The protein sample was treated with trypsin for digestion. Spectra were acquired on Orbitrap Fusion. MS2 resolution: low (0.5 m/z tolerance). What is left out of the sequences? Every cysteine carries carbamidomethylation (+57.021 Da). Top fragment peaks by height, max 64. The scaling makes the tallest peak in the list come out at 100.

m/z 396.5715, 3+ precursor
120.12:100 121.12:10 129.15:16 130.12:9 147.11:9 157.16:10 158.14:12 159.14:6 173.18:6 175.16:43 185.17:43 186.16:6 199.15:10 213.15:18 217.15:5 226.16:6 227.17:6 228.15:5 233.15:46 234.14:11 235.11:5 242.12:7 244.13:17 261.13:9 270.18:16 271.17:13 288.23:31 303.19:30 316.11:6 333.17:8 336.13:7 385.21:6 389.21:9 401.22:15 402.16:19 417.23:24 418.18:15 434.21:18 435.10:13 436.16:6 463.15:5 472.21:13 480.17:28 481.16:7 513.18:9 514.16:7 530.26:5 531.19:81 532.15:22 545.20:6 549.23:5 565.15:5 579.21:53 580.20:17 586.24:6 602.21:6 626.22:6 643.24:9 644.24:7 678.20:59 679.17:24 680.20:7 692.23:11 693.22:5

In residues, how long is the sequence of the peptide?
10 residues long.

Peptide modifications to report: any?
None to report.

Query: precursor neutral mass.
Take the m/z, subtract 1.00728, multiply what remains by 3, and you get 1186.693 Da.

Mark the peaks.
y1 175.16
y2 288.23
y3 401.22
y4 472.21
y6 643.24
b2 270.18
b3 417.23
a1 129.15
a2 242.12
a3 389.21
immonium F 120.12

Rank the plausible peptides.
RLFQGNALLR, probability 99%

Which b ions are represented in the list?
b2 and b3.

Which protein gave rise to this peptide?
Small ribosomal subunit protein uS4 (RpS9, P55935, Drosophila melanogaster), residues 71 to 80.

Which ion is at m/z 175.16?
m/z 175.16 is y1: the last residue (R), charge 1+.

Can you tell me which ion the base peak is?
Ion immonium F is the peak at m/z 120.12: the immonium ion of phenylalanine.